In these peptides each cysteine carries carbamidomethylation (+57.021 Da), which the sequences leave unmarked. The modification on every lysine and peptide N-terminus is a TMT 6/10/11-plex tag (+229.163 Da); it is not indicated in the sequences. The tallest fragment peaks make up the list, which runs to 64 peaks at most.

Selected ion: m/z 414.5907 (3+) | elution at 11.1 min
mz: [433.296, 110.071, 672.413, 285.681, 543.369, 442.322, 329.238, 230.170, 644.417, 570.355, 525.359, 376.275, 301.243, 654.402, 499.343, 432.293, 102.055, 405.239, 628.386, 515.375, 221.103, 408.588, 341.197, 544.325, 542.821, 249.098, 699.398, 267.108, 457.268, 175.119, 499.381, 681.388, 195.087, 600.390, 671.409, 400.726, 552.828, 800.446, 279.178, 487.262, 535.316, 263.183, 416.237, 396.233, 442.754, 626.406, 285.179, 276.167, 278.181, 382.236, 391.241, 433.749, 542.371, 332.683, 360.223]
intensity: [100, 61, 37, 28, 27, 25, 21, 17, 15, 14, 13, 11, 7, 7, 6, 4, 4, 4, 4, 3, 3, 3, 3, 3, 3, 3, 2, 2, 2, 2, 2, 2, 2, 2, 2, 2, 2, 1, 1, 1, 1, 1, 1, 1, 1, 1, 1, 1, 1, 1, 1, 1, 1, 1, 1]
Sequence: VLTEHGK (99%)
Elemental formula: C50[13C]8H98N12[15N]2O15 | Monoisotopic mass: 1240.7545 Da | Organism: Chaetomium thermophilum | Neutral mass: 1240.750 Da | Order not shown by the fragments: none
Matched peaks: 376.275 y1; 433.296 y2; 570.355 y3; 285.681 y3^2+; 699.398 y4; 800.446 y5; 400.726 y5^2+; 457.268 y6^2+; 329.238 b1; 442.322 b2; 543.369 b3; 672.413 b4; 405.239 b5^2+; 433.749 b6^2+; 681.388 y4-18; 341.197 y4-18^2+; 525.359 b3-18; 654.402 b4-18; 396.233 b5-18^2+; 301.243 a1; 515.375 a3; 644.417 a4; 408.588 p-18^3+; 195.087 int(HG); 249.098 int(EH-18); 267.108 int(EH); 102.055 E immonium; 110.071 H immonium; 230.170 tag ion

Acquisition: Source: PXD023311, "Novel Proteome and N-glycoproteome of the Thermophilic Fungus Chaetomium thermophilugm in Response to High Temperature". The sample material stems from Thermochaetoides thermophila. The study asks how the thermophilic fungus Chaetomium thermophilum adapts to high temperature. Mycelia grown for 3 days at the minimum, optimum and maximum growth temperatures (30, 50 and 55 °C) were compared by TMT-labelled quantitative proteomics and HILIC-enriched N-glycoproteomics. Experimental condition: strain: CGMCC 3.17990; material: mycelium; medium: CCM medium; time: 3 days growth; temperature: 30, 50 and 55 °C mixed in one TMT set; fraction: 5. Proteolytic enzyme: trypsin. Mass spectrometer Q Exactive Plus, fragmentation HCD.